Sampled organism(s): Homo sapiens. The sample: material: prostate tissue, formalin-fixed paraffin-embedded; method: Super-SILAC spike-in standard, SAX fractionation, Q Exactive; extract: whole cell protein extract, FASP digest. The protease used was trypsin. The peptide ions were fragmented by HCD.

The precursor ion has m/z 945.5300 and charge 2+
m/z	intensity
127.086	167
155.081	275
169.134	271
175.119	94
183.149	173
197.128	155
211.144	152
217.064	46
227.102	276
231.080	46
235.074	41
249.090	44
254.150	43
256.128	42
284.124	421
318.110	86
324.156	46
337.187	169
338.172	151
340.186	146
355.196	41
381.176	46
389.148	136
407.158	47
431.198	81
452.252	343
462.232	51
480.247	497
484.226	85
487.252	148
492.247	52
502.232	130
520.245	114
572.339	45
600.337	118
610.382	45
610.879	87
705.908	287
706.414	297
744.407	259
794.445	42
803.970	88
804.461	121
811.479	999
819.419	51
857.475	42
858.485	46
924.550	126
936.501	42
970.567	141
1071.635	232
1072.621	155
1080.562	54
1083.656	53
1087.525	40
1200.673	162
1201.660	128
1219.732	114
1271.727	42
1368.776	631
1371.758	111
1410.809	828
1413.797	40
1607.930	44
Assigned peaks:
y1 +R	175.119
y8	811.479
y10 +FI	1071.635
y11 +E	1200.673
y13 +PL	1410.809
y13^2	705.908
y15^2 +PV	803.970
b2 +GP	155.081
b3 +E	284.124
b4 +P	381.176
b5 +V	480.247
b8 +PLE	819.419
y8-NH3	794.445
b5-H2O	462.232
a2	127.086
a3	256.128
a5	452.252
int(PV-CO)	169.134
int(PL-CO)	183.149
int(PV)	197.128
int(PL)	211.144
int(PE)	227.102
int(PEP)	324.156
int(PLE)	340.186
int(PLEF)	487.252
int(PLEFI)	600.337
y13^2 iso1	706.414
Match: GPEPVPLEFIPAQGLLGR
Assignment confidence: firm
Molecular formula: C88H140N22O24
Precursor error: +2.3 ppm
Explained intensity: 64%
Backbone bonds with an ion: 8 of 17
Protein match: Nucleolar complex protein 4 homolog (NOC4L, Q9BVI4)
Residues: 487-504
Precursor neutral mass: 1889.045 Da